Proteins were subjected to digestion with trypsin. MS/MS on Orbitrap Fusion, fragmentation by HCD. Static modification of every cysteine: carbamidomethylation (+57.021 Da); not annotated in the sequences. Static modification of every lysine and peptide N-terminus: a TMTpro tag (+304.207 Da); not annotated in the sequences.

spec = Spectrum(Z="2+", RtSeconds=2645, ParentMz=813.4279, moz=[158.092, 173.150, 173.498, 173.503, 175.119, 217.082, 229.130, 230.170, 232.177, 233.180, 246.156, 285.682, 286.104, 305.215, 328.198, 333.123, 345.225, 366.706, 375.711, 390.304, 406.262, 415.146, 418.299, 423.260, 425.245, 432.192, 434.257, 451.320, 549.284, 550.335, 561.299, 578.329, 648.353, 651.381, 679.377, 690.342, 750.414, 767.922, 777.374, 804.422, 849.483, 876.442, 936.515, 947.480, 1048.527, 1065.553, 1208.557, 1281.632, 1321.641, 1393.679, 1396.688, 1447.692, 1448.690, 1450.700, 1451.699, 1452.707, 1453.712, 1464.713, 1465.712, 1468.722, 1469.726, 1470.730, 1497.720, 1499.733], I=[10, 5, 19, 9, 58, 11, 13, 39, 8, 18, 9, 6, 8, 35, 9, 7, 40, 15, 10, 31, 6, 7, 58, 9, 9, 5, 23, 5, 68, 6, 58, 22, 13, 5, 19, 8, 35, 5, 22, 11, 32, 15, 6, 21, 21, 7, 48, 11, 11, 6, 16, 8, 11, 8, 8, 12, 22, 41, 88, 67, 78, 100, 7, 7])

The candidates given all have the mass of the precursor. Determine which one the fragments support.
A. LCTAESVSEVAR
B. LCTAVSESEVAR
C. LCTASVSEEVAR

B, LCTAVSESEVAR. How many b and y ions match? 14 for A, 18 for B and 14 for C.

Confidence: near certain
Ion assignments: 175.119 -> y1 | 246.156 -> y2 | 345.225 -> y3 | 561.299 -> y5 | 690.342 -> y6 | 777.374 -> y7 | 876.442 -> y8 | 947.480 -> y9 | 1048.527 -> y10 | 1208.557 -> y11 | 418.299 -> b1 | 578.329 -> b2 | 679.377 -> b3 | 750.414 -> b4 | 849.483 -> b5 | 936.515 -> b6 | 1065.553 -> b7 | 1281.632 -> b9 | 158.092 -> y1-NH3 | 229.130 -> y2-NH3 | 328.198 -> y3-NH3 | 390.304 -> a1 | 550.335 -> a2 | 651.381 -> a3 | 804.422 -> precursor-H2O^2+ | 217.082 -> int(SE) | 333.123 -> int(CTA) | 432.192 -> int(CTAV) | 305.215 -> tag ion